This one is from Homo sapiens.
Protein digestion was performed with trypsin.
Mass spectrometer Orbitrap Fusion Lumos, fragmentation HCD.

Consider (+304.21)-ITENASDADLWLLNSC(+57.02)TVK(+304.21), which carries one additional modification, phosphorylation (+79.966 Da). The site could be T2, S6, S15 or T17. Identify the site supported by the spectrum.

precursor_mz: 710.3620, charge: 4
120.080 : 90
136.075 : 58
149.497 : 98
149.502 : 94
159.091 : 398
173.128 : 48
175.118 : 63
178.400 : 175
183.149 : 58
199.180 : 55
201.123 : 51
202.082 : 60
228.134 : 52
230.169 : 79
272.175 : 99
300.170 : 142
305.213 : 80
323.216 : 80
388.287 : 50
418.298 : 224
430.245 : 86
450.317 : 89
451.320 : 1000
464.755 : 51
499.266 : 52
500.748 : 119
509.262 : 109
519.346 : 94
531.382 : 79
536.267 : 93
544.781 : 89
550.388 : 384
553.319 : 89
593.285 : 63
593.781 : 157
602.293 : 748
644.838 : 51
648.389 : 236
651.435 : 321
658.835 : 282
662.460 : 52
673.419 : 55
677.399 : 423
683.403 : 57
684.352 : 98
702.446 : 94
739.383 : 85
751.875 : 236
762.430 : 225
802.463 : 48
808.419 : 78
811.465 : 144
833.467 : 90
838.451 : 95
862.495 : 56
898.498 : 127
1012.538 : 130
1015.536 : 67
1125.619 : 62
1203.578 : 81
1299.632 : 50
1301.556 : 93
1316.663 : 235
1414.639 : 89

So it is S6: (+304.21)-ITENAS(+79.97)DADLWLLNSC(+57.02)TVK(+304.21). The evidence from b2 at 519.346, b3 at 648.389 and b4 at 762.430 fits S6 and not T2. y5 at 898.498, y6 at 1012.538 and b9 at 1301.556 can be matched with the modification on S6, but not with it on S15. Agreement with y3 at 651.435, y4 at 811.465 and y6 at 1012.538 is found for S6 but not for T17.

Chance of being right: 0.99
Labelled peaks: {"451.320": "y1", "550.388": "y2", "651.435": "y3", "811.465": "y4", "898.498": "y5", "1012.538": "y6", "1125.619": "y7", "418.298": "b1", "519.346": "b2", "648.389": "b3", "762.430": "b4", "833.467": "b5", "1301.556": "b9", "1414.639": "b10", "1203.578": "b9-H3PO4", "1316.663": "b10-H3PO4", "173.128": "internal TV-CO", "201.123": "internal TV", "202.082": "internal NS", "228.134": "internal LN", "272.175": "internal LW-CO", "300.170": "internal LW", "159.091": "Imm-W", "305.213": "whole tag"}